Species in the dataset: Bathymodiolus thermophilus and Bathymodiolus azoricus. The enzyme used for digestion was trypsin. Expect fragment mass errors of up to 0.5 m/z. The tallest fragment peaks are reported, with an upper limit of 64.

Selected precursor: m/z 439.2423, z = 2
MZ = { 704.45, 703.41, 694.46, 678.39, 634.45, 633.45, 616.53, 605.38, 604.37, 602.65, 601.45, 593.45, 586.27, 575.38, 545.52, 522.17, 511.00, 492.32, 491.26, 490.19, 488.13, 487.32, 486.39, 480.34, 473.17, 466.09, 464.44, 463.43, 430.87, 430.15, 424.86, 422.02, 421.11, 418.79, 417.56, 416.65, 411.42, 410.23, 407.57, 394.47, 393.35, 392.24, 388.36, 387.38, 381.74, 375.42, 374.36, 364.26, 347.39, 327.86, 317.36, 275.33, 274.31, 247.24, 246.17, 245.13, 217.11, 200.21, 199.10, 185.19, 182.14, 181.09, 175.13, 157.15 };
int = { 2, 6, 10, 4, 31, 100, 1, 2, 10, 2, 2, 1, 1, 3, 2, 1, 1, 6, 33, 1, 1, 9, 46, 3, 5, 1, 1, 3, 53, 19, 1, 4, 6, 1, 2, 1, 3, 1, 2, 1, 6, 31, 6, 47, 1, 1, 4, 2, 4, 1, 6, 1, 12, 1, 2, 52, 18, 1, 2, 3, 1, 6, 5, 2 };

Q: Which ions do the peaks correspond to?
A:
m/z 175.13: y1
m/z 274.31: y2
m/z 387.38: y3
m/z 486.39: y4
m/z 633.45: y5
m/z 317.36: y5++
m/z 245.13: b2
m/z 392.24: b3
m/z 491.26: b4
m/z 604.37: b5
m/z 703.41: b6
m/z 473.17: b4-H2O
m/z 217.11: a2
m/z 364.26: a3
m/z 430.15: parent-H2O++
m/z 388.36: y3 iso1
m/z 393.35: b3 iso1
m/z 487.32: y4 iso1
m/z 492.32: b4 iso1
m/z 605.38: b5 iso1
m/z 634.45: y5 iso1
m/z 704.45: b6 iso1

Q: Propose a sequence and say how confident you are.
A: DEFVIVR
Conf.: secure
Lower-ranked matches: n/a

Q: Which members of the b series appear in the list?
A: b2, b3, b4, b5 and b6.

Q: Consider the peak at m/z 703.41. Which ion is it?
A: m/z 703.41 is b6: the first 6 residues (DEFVIV), charge 1+.

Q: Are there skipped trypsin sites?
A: There are none.

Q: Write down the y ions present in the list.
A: y1, y2, y3, y4 and y5.